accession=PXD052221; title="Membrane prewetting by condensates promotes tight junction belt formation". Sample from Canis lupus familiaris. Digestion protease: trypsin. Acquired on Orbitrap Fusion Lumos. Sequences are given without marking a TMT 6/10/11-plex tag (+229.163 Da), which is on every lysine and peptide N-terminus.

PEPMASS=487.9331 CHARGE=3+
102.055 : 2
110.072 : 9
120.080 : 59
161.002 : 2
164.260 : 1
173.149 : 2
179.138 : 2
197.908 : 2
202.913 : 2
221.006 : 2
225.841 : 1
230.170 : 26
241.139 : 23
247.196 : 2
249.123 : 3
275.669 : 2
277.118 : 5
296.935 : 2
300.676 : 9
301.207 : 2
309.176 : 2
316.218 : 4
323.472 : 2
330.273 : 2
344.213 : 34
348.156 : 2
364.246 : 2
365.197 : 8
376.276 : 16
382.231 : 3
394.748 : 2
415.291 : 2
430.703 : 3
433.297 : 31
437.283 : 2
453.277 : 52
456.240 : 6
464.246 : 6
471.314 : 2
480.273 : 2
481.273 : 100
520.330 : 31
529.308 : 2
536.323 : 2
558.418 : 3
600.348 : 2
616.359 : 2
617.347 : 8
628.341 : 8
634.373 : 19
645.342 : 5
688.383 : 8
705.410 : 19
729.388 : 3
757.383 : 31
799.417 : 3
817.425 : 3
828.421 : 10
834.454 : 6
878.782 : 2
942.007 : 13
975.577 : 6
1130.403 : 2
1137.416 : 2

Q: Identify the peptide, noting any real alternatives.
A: NHFEANSGK (99%)

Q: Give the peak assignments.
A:
* 481.273 = b2
* 120.080 = imm F
* 453.277 = a2
* 344.213 = b1
* 757.383 = b4
* 520.330 = y3
* 433.297 = y2
* 230.170 = whole tag
* 241.139 = b2++
* 634.373 = y4
* 705.410 = y5
* 376.276 = y1
* 828.421 = b5
* 110.072 = imm H
* 688.383 = y5-NH3
* 628.341 = b3
* 617.347 = y4-NH3
* 464.246 = b2-NH3
* 834.454 = y6
* 277.118 = int. FE
* 316.218 = a1
* 249.123 = int. FE-CO
* 729.388 = a4
* 817.425 = y6-NH3
* 600.348 = a3
* 348.156 = int. FEA
* 309.176 = y4-NH3++
* 616.359 = y4-H2O
* 102.055 = imm E

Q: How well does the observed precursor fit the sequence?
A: With a calculated m/z of 487.9332, the error comes to -0.2 ppm.